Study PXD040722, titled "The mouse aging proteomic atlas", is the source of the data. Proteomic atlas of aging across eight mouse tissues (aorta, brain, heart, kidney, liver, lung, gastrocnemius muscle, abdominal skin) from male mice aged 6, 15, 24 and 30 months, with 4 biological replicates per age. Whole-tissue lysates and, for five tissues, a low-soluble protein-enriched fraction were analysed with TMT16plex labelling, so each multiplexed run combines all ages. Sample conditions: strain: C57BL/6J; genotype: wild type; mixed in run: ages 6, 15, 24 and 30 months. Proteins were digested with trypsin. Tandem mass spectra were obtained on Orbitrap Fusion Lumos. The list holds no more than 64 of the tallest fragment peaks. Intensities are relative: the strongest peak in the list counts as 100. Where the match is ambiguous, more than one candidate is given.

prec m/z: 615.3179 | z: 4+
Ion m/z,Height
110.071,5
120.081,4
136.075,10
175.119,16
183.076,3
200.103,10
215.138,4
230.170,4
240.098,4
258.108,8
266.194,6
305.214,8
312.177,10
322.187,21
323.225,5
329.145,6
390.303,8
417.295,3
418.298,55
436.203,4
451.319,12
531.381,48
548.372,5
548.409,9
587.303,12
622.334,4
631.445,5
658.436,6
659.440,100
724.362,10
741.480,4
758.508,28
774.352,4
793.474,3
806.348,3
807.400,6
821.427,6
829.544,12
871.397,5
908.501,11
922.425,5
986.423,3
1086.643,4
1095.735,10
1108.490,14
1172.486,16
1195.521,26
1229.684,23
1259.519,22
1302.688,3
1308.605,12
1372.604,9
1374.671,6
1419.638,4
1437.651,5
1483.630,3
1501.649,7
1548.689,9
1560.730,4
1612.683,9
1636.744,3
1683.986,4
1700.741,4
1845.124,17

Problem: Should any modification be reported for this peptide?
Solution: Yes, report a TMTpro tag on the N-terminus and oxidation on M13.

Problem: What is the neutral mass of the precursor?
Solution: 2457.242 Da, found by subtracting 1.00728 from the m/z and multiplying the difference by 4.

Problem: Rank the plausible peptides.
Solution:
  [+304.2071]-ILQVAQELSGEDM[+15.9949]HQFHR | 99%

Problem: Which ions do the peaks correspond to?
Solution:
ion	m/z
y1	175.119
y2	312.177
y4	587.303
y5	724.362
y6	871.397
y6++	436.203
y7	986.423
y9	1172.486
y10	1259.519
y11	1372.604
y12	1501.649
y14	1700.741
b1	418.298
b2	531.381
b3	659.440
b4	758.508
b5	829.544
b7	1086.643
y6-CH4SO	807.400
y7-CH4SO	922.425
y9-CH4SO	1108.490
y10-CH4SO	1195.521
y11-CH4SO	1308.605
y12-CH4SO	1437.651
y12-H2O	1483.630
y13-NH3	1612.683
y13-H2O++	806.348
y14-CH4SO	1636.744
b4-NH3	741.480
a1	390.303
a3	631.445
internal AQ	200.103
internal QE-H2O	240.098
internal QE	258.108
internal AQE	329.145
H immonium	110.071
F immonium	120.081
intact tag	305.214

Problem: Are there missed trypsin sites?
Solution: No missed sites.

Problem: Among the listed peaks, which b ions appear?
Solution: b1, b2, b3, b4, b5 and b7.